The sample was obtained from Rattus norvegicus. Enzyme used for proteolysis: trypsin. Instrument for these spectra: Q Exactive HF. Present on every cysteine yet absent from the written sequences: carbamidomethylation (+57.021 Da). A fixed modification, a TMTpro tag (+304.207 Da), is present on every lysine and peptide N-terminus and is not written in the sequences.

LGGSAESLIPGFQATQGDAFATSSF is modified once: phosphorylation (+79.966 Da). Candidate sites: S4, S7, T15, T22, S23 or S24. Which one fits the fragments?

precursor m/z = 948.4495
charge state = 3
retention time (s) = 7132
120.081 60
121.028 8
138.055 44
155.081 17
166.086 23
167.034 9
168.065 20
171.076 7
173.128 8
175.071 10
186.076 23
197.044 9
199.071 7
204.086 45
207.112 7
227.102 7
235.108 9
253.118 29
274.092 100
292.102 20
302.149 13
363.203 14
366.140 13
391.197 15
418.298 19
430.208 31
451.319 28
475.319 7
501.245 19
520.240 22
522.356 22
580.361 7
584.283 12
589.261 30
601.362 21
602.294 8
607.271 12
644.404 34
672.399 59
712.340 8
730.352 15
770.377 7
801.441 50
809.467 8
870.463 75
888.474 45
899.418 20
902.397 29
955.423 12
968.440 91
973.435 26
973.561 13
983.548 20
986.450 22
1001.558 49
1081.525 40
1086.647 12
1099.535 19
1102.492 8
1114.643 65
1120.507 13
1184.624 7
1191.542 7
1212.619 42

A modification at S4 accounts for b5+ at 770.377 and b6+ at 899.418, whereas one at S7 does not. b6+ at 899.418, b7+ at 986.450 and b9+ at 1212.619 can be explained by S4 but not by T15. The ion evidence from b6+ at 899.418, b7+ at 986.450 and b9+ at 1212.619 matches a modified S4 and not a modification on T22. LGGS(ph)AESLIPGFQATQGDAFATSSF, with S4 as the site.

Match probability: 99%
Explained peaks:
y1+ +F	166.086
y2+ +S	253.118
b1+ +L	418.298
b2+ +G	475.319
b5+ +GS(ph)A	770.377
b6+ +E	899.418
b7+ +S	986.450
b8+ +L	1099.535
b9+ +I	1212.619
y2-H2O+	235.108
b4-H3PO4+	601.362
b5-H3PO4+	672.399
b6-H3PO4+	801.441
b7-H3PO4+	888.474
b7-H2O+	968.440
b8-H3PO4+	1001.558
b8-H2O+	1081.525
b9-H3PO4+	1114.643
a9+	1184.624
int PG	155.081
int SS	175.071
int PGF	302.149
int AFAT	391.197
int PGFQ	430.208
int PGFQA	501.245
int PGFQAT	602.294
Imm-F	120.081